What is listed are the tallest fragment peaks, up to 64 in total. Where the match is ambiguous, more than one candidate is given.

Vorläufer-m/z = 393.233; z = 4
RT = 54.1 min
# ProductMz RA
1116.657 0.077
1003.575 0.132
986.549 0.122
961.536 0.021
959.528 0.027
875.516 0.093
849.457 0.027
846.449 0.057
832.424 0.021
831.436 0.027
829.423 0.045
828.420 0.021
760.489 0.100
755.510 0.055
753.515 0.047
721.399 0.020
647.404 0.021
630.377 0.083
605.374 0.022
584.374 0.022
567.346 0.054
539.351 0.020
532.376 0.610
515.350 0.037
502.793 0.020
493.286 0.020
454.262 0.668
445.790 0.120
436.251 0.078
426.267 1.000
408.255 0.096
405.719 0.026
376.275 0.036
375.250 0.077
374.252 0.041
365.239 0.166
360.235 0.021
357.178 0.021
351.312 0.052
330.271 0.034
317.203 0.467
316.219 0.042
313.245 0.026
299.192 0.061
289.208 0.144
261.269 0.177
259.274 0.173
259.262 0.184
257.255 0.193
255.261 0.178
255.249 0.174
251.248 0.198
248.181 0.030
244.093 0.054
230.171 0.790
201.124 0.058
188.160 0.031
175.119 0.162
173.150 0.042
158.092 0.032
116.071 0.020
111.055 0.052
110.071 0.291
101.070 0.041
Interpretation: [TMT6plex]-SHIQDIDK[TMT6plex]R (confidence 99%)
Mods: a TMT 6/10/11-plex tag on the N-terminus and a TMT 6/10/11-plex tag on K8
Measured neutral mass: 1568.903 Da
Residues the ladder does not order: none
Explained peaks: imm(Q) (101.070), imm(H) (110.071), y1-NH3+ (158.092), y1+ (175.119), intact tag (230.171), internal-QD (244.093), a1+ (289.208), b1+ (317.203), internal-IQD (357.178), b5++ (405.719), a2+ (426.267), b2-H2O+ (436.251), b2+ (454.262), y6-H2O++ (493.286), y2-NH3+ (515.350), y2+ (532.376), a3+ (539.351), b3+ (567.346), y3-NH3+ (630.377), y3+ (647.404), y4+ (760.489), y5+ (875.516), y6-NH3+ (986.549), y6+ (1003.575), y7+ (1116.657)

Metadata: Organism(s): Mytilus galloprovincialis. Experimental condition: material: oocytes; multiplexed conditions: seawater control, DMSO 1.5 M, ethylene glycol 1.5 M, each cryoprotectant with flash freezing or monitored slow freezing; fraction: 4. Digestion: trypsin. The instrument was LTQ Orbitrap Elite.